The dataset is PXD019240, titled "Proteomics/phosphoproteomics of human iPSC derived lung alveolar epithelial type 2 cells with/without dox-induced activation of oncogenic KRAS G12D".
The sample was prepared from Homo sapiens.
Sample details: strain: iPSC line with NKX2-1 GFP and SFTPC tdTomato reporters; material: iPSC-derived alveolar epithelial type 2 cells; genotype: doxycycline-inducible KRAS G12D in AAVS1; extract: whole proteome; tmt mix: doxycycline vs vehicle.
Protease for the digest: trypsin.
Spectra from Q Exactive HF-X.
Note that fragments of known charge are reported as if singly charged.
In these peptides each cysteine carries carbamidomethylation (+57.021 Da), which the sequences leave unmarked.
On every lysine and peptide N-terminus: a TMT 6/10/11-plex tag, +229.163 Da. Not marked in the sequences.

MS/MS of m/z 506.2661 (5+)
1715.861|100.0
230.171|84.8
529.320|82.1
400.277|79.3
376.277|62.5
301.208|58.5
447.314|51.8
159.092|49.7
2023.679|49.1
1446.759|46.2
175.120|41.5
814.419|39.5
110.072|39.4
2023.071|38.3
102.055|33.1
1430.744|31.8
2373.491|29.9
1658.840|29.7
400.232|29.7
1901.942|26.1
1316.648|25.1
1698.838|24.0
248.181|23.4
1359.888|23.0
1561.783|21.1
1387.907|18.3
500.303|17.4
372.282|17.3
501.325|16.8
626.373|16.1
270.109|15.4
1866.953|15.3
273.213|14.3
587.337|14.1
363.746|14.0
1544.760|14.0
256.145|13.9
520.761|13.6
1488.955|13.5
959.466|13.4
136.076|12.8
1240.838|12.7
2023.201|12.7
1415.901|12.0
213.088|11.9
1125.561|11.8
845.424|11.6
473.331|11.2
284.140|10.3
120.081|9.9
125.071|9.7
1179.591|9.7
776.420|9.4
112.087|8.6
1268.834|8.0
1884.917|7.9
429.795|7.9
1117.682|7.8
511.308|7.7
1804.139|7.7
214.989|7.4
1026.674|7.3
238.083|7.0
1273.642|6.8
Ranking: {"AVEPWGPDLHRPEEREPQR": "99%"}
Modifications: only the fixed ones
Formula: C108[13C]4H172N33[15N]O33
Calculated monoisotopic mass: 2526.2931 Da
Precursor error: +0.4 ppm
Explained intensity: 63%
Bonds covered: 12 of 18
From protein: Zinc finger protein 48 (ZNF48, Q96MX3)
Order not fixed by the main ion series: L9-R11, P12-E13, E14-E16, P17-Q18
Peak assignments: 175.120 is y1; 400.232 is y3; 814.419 is y6; 520.761 is y8^2; 1446.759 is y11; 1561.783 is y12; 1658.840 is y13; 1715.861 is y14; 1901.942 is y15; 301.208 is b1; 400.277 is b2; 529.320 is b3; 626.373 is b4; 1179.591 is y9-17; 1316.648 is y10-17; 1544.760 is y12-17; 1698.838 is y14-17; 1884.917 is y15-17; 511.308 is b3-18; 273.213 is a1; 372.282 is a2; 501.325 is a3; 213.088 is internal PD; 256.145 is internal PW-28; 270.109 is internal GPD; 284.140 is internal PW; 102.055 is Imm-E; 110.072 is Imm-H; 112.087 is Imm-R-17; 159.092 is Imm-W; 230.171 is intact tag